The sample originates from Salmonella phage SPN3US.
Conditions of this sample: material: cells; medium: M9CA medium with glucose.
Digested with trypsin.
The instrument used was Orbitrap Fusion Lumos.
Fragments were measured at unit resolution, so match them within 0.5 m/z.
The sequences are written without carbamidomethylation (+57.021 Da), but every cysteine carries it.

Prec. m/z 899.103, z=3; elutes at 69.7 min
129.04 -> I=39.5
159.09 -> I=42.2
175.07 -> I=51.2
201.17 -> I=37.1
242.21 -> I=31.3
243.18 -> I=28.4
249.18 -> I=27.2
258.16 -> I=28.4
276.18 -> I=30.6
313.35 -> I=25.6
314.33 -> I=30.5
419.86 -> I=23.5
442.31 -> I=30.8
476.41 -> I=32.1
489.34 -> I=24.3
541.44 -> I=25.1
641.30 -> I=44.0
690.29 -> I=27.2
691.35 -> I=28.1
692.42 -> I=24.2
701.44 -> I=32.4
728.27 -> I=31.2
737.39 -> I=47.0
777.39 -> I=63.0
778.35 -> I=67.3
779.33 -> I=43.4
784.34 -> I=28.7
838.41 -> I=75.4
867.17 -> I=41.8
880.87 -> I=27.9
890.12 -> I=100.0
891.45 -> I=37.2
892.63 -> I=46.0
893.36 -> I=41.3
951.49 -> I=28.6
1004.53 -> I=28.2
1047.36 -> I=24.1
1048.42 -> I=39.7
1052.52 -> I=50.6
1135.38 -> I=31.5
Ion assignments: -
Candidate sequences: unassigned
Observed mass: 2694.287 Da